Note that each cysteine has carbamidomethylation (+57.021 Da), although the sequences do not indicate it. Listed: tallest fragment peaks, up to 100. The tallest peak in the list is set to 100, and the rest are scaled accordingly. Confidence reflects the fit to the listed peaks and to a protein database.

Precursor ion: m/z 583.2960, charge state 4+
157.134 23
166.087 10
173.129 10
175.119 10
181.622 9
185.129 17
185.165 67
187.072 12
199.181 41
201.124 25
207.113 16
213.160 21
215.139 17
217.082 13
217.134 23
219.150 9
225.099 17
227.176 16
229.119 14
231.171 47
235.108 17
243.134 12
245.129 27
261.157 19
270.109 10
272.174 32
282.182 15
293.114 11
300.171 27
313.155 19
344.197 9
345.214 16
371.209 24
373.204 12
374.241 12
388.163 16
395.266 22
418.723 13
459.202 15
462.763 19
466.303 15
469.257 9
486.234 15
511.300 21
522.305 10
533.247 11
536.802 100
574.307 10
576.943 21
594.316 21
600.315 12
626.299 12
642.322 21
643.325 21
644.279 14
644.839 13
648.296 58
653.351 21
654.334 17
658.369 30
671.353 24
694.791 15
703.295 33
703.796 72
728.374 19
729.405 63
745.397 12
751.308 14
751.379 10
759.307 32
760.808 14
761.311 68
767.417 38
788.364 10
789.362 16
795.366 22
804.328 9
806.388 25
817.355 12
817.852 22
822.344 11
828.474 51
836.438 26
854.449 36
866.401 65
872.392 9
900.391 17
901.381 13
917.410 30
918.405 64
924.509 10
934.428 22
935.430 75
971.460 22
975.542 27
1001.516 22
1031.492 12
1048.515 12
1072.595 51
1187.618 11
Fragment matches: 185.165 (a2+), 213.160 (b2+), 261.157 (y2+), 282.182 (b3-H2O+), 344.197 (int(PFV)), 374.241 (y3+), 388.163 (int(SHY)), 459.202 (int(SHYA)), 469.257 (int(AFHI)), 486.234 (b9++), 511.300 (y4+), 536.802 (y9++), 594.316 (y10++), 600.315 (b5+), 644.839 (y11++), 658.369 (y5+), 671.353 (b6+), 728.374 (b7+), 729.405 (y6+), 828.474 (y7+), 971.460 (b9+), 975.542 (y8+), 1072.595 (y9+), 1187.618 (y10+)
Candidate peptides:
* VISHYAGQDATDPFVAFHINK | 99%
Monoisotopic mass: 2329.1491 Da; Matched intensity: 28%; Backbone bonds with an ion: 15 of 20; Source protein: Acyl-CoA (8-3)-desaturase (Fads1, A0A8C2MI09); Species: Cricetulus griseus; Precursor neutral mass: 2329.155 Da

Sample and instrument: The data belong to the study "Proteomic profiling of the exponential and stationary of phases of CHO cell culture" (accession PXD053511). This sample is of Cricetulus griseus origin. The sample: strain: CHO-K1GS (non-antibody producing); material: cell pellet; medium: CD FortiCHO with 4 mM L-glutamine; treatment: cycloheximide before harvest; dose: 100 µg/ml for 5 min; time: 96 h (exponential phase). Enzyme: trypsin. Instrument: Orbitrap Eclipse (fragmentation by HCD).